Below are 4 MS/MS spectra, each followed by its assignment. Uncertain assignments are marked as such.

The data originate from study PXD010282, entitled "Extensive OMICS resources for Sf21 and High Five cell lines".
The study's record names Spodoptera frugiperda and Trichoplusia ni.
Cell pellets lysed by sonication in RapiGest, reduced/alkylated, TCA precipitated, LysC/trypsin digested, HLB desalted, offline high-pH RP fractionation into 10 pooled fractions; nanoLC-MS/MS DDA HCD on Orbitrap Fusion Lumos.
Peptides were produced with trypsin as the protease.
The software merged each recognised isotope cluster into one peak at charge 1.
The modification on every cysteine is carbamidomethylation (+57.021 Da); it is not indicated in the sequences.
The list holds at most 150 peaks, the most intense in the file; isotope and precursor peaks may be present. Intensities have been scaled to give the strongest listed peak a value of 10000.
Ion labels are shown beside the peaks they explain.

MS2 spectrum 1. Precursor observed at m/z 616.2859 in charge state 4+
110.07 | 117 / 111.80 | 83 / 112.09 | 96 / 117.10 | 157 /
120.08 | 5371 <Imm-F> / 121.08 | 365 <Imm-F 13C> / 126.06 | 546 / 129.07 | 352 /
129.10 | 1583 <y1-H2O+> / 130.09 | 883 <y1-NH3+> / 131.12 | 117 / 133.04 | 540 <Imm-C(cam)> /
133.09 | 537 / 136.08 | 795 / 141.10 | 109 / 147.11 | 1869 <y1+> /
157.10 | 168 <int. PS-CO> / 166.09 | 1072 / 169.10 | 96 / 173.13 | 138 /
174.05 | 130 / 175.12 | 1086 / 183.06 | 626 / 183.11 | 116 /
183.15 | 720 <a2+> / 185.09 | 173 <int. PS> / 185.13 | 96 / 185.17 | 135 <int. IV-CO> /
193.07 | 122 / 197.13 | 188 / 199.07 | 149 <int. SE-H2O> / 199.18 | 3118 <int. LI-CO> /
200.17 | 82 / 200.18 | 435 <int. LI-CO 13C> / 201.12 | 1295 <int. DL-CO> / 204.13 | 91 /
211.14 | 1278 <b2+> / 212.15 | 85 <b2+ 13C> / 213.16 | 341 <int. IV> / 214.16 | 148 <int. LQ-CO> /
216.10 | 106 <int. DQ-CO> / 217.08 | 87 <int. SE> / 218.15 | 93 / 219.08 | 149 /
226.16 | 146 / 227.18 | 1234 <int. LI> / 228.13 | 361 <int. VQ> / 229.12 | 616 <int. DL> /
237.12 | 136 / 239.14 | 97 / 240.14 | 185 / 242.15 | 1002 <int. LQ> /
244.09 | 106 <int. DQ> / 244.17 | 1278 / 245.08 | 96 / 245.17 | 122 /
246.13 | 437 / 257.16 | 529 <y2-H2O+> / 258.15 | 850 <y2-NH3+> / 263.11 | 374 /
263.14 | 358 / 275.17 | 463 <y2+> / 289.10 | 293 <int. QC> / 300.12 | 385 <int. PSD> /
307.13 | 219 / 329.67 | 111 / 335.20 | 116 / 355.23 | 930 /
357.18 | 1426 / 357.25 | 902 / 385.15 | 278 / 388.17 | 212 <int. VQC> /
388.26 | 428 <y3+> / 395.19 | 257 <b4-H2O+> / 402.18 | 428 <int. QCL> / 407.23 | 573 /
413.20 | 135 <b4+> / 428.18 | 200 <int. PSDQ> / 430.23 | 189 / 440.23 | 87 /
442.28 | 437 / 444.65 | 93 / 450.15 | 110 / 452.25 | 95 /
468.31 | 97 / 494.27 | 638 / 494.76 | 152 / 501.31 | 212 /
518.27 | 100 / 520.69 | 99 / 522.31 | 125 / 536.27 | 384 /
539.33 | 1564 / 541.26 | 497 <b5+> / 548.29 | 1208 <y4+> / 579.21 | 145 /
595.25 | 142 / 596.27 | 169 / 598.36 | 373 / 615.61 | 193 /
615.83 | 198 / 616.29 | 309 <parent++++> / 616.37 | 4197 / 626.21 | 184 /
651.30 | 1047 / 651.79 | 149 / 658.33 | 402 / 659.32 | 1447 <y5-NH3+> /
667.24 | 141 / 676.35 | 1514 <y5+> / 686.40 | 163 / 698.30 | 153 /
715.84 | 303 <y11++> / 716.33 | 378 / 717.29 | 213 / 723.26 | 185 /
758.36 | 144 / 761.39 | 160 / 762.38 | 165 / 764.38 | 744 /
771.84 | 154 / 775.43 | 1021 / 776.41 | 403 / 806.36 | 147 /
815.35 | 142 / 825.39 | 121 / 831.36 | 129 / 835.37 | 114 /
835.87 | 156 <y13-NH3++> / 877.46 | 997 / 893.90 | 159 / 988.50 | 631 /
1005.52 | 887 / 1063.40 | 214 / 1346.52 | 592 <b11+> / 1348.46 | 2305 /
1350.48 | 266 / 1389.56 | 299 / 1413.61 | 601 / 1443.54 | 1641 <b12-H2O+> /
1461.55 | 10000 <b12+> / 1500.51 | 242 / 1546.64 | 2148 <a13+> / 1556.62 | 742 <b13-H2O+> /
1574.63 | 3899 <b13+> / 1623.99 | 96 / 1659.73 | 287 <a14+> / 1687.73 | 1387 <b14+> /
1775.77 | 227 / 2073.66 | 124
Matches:
* LPSDQFSEQFEDLIVQCLQK plus a calcium ion in place of two protons (+37.947 Da), site not determined [0.90]
Protein match: mitogen-activated protein kinase kinase (LOC118281771, A0A9R0DKY3)
Location: 274-293

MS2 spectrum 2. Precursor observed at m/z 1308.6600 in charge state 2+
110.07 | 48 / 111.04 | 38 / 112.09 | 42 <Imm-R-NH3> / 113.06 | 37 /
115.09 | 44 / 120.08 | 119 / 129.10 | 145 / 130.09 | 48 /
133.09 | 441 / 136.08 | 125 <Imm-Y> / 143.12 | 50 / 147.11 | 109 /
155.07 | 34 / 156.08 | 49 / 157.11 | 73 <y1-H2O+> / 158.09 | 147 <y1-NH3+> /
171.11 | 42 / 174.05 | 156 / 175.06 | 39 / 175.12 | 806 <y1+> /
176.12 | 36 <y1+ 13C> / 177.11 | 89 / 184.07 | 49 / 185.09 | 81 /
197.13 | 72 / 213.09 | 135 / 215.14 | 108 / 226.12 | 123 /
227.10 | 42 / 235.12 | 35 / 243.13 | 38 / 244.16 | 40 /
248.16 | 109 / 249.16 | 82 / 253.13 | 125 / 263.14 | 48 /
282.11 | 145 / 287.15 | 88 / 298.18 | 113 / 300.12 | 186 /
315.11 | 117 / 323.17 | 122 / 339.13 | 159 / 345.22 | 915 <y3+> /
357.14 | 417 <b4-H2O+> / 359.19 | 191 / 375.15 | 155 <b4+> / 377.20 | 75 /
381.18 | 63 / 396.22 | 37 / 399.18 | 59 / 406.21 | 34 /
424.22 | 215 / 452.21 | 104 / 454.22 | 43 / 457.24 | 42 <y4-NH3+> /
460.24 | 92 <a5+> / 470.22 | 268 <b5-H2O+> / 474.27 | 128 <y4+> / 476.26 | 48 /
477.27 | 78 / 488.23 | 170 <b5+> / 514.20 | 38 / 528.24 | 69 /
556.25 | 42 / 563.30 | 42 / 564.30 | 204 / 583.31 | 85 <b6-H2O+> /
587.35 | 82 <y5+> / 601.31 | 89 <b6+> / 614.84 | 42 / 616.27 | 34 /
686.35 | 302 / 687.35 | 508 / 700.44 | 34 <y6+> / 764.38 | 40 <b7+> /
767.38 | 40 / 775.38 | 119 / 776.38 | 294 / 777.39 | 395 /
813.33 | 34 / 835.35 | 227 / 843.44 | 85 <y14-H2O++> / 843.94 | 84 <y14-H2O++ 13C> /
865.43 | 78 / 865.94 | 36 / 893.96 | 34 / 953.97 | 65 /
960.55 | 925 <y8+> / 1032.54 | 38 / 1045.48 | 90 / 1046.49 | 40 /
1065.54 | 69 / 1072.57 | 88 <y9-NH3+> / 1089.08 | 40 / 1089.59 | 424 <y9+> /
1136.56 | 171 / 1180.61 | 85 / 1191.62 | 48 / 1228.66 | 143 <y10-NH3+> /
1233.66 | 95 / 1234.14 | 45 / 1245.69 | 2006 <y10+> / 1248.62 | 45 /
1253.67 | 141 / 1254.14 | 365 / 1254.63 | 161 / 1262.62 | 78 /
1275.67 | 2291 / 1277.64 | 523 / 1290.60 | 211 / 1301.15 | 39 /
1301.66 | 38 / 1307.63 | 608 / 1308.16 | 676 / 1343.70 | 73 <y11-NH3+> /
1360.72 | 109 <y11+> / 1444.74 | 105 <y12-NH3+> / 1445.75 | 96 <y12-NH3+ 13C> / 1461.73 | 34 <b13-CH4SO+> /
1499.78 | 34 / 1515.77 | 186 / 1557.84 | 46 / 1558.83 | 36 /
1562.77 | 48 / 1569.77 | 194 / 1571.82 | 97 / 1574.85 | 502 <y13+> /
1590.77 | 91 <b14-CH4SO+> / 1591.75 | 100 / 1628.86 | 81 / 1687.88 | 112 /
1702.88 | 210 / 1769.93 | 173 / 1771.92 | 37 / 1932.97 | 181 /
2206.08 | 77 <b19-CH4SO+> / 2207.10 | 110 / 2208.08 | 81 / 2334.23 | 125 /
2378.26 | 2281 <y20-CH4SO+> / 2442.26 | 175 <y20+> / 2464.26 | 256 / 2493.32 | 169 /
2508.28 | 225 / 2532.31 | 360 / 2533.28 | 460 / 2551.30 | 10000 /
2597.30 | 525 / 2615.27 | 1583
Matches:
* GDTTILYM[Oxidation]ELTDREPYLIEGLR via the M+2 peak [0.99]
Molecular formula: C115H184N28O39S

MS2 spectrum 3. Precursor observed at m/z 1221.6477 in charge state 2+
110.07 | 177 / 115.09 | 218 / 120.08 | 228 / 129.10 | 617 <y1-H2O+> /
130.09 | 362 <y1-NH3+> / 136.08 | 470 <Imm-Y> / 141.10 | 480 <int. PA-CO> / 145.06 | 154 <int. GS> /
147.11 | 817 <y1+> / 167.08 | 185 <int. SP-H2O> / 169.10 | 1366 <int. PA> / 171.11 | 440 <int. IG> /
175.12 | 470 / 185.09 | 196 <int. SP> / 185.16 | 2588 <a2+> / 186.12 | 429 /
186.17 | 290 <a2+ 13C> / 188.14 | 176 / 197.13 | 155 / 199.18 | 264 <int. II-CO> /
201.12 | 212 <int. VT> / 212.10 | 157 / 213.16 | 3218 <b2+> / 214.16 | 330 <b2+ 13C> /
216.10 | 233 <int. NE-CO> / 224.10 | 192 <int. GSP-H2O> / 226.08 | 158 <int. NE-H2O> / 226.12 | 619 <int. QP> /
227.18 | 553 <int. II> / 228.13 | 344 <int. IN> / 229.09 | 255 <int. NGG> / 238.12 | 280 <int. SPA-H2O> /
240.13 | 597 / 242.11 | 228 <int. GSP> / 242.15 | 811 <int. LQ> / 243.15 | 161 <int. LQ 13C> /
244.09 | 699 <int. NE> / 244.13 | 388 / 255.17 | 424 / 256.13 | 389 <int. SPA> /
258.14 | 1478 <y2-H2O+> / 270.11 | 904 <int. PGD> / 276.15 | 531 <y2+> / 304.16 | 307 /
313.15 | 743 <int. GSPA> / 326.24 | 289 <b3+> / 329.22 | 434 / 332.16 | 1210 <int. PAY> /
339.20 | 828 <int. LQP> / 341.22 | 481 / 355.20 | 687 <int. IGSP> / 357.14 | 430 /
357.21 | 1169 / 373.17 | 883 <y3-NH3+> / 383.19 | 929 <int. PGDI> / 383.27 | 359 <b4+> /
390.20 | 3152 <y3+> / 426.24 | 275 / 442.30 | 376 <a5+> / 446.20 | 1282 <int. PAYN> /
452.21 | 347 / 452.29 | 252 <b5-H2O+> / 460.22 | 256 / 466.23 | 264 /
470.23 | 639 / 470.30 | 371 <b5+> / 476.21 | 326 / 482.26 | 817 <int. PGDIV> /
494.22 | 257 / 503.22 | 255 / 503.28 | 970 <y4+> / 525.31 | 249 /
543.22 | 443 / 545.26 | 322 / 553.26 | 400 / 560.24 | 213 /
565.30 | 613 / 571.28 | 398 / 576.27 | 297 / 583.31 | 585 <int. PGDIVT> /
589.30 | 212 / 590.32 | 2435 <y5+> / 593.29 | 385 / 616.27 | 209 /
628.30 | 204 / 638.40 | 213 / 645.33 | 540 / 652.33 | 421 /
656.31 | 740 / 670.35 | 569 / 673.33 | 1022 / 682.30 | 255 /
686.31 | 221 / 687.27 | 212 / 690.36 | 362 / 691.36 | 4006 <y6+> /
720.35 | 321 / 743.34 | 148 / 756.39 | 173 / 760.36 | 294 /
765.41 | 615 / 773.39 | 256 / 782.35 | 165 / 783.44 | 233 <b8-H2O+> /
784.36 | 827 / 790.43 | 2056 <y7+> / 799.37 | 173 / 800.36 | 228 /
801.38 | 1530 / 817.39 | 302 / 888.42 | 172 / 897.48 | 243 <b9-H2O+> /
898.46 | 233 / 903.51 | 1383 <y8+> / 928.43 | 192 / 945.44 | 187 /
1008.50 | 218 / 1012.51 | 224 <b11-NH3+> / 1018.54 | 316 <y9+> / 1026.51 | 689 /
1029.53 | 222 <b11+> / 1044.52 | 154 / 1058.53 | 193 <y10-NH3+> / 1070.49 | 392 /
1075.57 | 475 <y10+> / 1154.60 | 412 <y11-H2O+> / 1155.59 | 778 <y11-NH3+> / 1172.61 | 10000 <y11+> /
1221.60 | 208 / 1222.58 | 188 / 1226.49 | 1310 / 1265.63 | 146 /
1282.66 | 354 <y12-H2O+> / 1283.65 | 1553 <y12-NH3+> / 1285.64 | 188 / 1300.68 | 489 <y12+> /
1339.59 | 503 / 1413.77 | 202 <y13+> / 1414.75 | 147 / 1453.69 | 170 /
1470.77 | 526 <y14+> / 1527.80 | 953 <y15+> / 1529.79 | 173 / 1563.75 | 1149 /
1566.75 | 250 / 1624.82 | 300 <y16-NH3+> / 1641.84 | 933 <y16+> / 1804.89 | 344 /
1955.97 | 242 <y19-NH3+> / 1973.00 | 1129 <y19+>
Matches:
* VIIGSPAYNGGLQPGDIVTSINEK [0.99]
Molecular formula: C108H176N28O36

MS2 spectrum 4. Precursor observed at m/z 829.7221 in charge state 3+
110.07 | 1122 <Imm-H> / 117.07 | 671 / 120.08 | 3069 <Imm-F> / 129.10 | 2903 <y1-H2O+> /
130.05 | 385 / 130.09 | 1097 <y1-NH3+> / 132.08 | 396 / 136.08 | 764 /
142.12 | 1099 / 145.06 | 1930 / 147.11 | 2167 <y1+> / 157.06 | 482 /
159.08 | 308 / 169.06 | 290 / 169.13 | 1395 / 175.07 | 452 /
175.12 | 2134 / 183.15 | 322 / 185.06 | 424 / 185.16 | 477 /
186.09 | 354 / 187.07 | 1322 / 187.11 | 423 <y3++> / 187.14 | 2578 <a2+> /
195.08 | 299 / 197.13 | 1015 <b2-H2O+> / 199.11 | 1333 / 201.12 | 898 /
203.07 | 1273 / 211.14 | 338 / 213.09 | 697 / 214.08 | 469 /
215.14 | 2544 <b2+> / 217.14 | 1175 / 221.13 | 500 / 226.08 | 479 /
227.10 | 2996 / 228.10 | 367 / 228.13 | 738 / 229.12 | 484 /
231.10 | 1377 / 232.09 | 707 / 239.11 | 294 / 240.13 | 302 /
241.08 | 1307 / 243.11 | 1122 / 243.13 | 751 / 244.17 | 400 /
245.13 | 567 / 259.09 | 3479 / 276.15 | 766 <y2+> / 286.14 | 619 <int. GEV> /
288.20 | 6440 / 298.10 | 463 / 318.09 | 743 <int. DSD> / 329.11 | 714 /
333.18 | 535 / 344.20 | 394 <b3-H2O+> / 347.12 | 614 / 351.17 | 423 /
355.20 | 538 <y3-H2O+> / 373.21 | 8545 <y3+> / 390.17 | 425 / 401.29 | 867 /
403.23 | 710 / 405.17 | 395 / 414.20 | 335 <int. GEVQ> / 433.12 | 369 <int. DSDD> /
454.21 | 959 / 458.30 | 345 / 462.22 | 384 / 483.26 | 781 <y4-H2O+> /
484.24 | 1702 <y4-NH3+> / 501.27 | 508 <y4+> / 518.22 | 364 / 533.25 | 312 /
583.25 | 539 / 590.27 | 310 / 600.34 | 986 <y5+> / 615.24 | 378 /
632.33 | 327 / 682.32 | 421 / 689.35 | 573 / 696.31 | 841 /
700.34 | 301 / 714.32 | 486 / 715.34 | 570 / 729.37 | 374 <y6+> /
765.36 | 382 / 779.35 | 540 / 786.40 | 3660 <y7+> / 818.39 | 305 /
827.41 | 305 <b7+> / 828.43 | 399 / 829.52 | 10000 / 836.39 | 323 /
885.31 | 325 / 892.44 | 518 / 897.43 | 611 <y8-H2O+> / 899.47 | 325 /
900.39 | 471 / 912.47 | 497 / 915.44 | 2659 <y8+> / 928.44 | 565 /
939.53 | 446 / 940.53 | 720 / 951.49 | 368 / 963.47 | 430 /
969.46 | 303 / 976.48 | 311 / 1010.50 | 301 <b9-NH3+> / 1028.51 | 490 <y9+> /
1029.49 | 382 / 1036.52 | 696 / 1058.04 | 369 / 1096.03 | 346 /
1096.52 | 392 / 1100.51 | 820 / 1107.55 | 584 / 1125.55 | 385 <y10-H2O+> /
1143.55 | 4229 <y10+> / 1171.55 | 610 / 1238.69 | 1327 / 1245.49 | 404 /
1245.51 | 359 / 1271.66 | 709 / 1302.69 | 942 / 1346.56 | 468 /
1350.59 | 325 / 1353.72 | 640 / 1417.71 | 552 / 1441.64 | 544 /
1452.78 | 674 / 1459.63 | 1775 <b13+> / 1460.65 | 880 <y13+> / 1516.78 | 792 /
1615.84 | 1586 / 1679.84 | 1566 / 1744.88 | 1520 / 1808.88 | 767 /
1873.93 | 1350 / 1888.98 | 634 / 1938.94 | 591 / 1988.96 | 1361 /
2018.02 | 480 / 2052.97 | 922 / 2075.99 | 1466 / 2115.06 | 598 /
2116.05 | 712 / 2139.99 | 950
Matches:
* ITFNVN[Deamidated]HTVDSDDLEGEVQPEK [0.50]
* ITFN[Deamidated]VNHTVDSDDLEGEVQPEK [0.45]